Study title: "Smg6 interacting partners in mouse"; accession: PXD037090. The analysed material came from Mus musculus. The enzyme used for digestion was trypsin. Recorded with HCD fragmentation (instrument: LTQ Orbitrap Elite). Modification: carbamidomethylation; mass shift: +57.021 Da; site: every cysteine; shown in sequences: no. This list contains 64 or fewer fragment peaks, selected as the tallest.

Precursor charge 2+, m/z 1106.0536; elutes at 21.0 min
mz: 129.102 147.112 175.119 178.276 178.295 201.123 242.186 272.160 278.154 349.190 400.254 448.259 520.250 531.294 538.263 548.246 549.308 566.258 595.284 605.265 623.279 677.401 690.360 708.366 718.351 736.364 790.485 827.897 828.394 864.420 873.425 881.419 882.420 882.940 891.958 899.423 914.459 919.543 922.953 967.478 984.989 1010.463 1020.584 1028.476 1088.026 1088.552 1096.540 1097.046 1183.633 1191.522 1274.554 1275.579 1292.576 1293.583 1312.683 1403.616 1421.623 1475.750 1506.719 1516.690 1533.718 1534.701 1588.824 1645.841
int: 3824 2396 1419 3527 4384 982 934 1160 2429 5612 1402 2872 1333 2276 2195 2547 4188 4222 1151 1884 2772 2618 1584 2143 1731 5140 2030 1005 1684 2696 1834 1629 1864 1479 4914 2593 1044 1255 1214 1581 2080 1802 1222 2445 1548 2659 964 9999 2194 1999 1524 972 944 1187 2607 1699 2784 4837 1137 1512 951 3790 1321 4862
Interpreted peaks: 147.11 is y1 +K; 278.15 is y2 +M; 349.19 is y3 +A; 448.26 is y4 +V; 549.31 is y5 +T; 677.40 is y6 +K; 790.49 is y7 +L; 919.54 is y8 +E; 1020.58 is y9 +T; 1183.63 is y10 +Y; 1312.68 is y11 +E; 1475.75 is y12 +Y; 1588.82 is y13 +L; 1645.84 is y14 +G; 891.96 is y15++ +H; 984.99 is y17++ +GE; 566.26 is b5; 623.28 is b6 +G; 736.36 is b7 +L; 899.42 is b8 +Y; 1028.48 is b9 +E; 1191.52 is b10 +Y; 1292.58 is b11 +T; 1421.62 is b12 +E; 1534.70 is b13 +L; 882.42 is b15++ +KT; 967.48 is b17++ +VA; 129.10 is y1-H2O; 531.29 is y5-H2O; 882.94 is y15-H2O++; 548.25 is b5-H2O; 605.27 is b6-H2O; 718.35 is b7-H2O; 881.42 is b8-H2O; 1010.46 is b9-H2O; 1274.55 is b11-H2O; 1403.62 is b12-H2O; 1516.69 is b13-H2O; 873.43 is b15-H2O++; 922.95 is b16-H2O++; 272.16 is a3; 538.26 is a5; 595.28 is a6; 708.37 is a7; 1506.72 is a13; 1097.05 is parent-H2O++; 201.12 is internal TV; 242.19 is internal LK; 400.25 is internal KTVA; 1293.58 is b11 13C
Shortlist:
1. ELGEHGLYEYTELKTVAMK: 99%
Mods: none
Precursor error: -0.1 ppm
Bonds covered: 16 of 18
From protein: Aldehyde dehydrogenase 1A1 (Aldh1a1, P24549)
Location: 477-495
Observed mass: 2210.093 Da
Order not shown by the fragments: E1-L2, G3-E4